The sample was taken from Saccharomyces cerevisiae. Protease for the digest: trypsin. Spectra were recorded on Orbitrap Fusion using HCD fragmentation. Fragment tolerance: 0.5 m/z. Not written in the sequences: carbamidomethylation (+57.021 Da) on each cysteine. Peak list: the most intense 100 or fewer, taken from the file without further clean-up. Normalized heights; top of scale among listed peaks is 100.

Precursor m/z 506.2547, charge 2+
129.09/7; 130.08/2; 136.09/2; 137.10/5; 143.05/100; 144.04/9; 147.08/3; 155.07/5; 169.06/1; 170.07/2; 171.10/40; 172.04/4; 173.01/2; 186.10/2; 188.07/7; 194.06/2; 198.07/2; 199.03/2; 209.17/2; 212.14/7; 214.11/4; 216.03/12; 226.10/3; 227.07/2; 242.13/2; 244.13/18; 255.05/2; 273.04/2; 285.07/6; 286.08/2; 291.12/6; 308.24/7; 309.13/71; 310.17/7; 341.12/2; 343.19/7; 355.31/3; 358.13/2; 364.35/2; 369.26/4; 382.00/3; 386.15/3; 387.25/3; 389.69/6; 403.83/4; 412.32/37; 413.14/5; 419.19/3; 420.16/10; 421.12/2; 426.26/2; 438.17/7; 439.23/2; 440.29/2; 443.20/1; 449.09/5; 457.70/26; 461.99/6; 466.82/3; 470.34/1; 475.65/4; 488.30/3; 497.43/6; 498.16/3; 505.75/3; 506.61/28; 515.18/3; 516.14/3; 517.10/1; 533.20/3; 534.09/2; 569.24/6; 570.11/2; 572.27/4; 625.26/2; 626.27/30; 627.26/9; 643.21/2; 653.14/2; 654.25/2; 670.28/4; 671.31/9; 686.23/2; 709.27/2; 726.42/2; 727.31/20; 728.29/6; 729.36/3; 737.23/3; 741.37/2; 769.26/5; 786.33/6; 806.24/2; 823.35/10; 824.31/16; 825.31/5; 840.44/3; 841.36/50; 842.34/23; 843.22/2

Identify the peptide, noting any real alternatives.
AVNTGMEPGK[+8.0142] - 99%

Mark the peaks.
137.10 = y1-H2O; 143.05 = a2; 155.07 = y1; 171.10 = b2; 212.14 = y2; 285.07 = b3; 291.12 = y3-H2O; 309.13 = y3; 386.15 = b4; 412.32 = y8-H2O^2; 420.16 = y4-H2O; 421.12 = y4-H2O 13C; 426.26 = b5-NH3; 438.17 = y4; 439.23 = y4 13C; 569.24 = y5; 570.11 = y5 13C; 626.27 = y6; 627.26 = y6 13C; 727.31 = y7; 728.29 = y7 13C; 823.35 = y8-H2O; 824.31 = y8-NH3; 825.31 = y8-NH3 13C; 841.36 = y8; 842.34 = y8 13C

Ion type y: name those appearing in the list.
y1, y2, y3, y4, y5, y6, y7 and y8.